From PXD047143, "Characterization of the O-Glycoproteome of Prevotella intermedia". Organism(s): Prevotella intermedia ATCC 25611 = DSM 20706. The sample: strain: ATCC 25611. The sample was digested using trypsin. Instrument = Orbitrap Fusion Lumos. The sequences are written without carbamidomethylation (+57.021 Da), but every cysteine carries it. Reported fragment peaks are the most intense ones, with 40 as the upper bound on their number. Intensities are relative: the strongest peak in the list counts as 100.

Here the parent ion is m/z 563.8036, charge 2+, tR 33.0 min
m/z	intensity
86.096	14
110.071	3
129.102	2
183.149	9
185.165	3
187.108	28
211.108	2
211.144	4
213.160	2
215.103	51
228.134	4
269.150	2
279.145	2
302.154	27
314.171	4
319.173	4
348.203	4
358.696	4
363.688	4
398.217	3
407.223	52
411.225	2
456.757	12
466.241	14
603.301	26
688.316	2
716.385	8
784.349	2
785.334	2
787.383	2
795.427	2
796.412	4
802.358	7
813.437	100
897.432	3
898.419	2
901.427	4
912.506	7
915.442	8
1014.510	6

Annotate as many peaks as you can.
319.173: y3 +SGR
466.241: y4 +F
603.301: y5 +H
302.154: y5++
716.385: y6 +I
358.696: y6++
813.437: y7 +P
407.223: y7++
912.506: y8 +V
456.757: y8++
215.103: b2 +DV
314.171: b3 +V
411.225: b4 +P
795.427: y7-H2O
796.412: y7-NH3
398.217: y7-H2O++
187.108: a2
183.149: internal-PI-CO
211.144: internal-PI
348.203: internal-PIH
86.096: imm. L/I
110.071: imm. H

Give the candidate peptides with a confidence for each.
DVVPIHFSGR
Certainty: confident

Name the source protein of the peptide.
Glycerol acyltransferase (CTM50_07425, A0A2G9IGN6), residues 191 to 200 (shared; other genes: 8).

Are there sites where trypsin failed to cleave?
Count: 0.

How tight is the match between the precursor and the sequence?
The calculated value is m/z 563.8038, and the resulting error is -0.4 ppm.